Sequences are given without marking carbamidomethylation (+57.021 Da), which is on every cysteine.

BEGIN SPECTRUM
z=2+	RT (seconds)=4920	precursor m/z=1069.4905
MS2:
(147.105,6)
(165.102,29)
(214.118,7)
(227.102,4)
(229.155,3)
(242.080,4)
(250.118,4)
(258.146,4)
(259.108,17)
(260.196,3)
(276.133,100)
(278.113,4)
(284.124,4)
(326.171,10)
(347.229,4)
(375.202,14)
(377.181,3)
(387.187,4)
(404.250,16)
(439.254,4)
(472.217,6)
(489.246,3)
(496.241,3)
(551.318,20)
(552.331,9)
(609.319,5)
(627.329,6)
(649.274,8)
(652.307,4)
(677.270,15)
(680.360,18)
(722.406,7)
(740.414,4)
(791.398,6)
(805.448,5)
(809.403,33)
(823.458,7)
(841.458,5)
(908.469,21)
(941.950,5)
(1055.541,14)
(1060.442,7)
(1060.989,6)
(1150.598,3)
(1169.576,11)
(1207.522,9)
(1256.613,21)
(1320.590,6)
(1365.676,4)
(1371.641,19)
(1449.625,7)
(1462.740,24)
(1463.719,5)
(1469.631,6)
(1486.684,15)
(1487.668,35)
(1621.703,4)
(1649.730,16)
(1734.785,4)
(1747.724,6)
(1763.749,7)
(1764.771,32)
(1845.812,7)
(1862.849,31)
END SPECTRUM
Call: FQVNYDDSNFVEEFGSLK, almost certain
Modified residues: none
Molecular formula: C97H136N22O33
Precursor mass error: +1.1 ppm
Matched intensity: 56%
Taxon: Sordaria macrospora
Order taken from the database: F1-Q2, L17-K18
Peak assignments: [(214.118, "VN internal"), (250.118, "NY-CO internal"), (258.146, "GSL internal"), (259.108, "b2-NH3"), (260.196, "y2"), (276.133, "b2"), (278.113, "NY internal"), (347.229, "y3"), (375.202, "b3"), (377.181, "VNY internal"), (404.250, "y4"), (472.217, "b4-NH3"), (489.246, "b4"), (551.318, "y5"), (652.307, "b5"), (680.360, "y6"), (791.398, "y7-H2O"), (809.403, "y7"), (908.469, "y8"), (1055.541, "y9"), (1169.576, "y10"), (1256.613, "y11"), (1371.641, "y12"), (1469.631, "y13-NH3"), (1649.730, "y14"), (1845.812, "y16-NH3"), (1862.849, "y16")]

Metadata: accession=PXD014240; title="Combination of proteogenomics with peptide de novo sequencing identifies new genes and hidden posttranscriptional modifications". Source organism: Sordaria macrospora. Conditions of this sample: strain: R19027 (wild type); genotype: wild type; genome: PRJNA391581; material: mycelium; time: 7 days; medium: BMM liquid medium; method: trypsin digestion, pH 8. Protein digestion was performed with trypsin.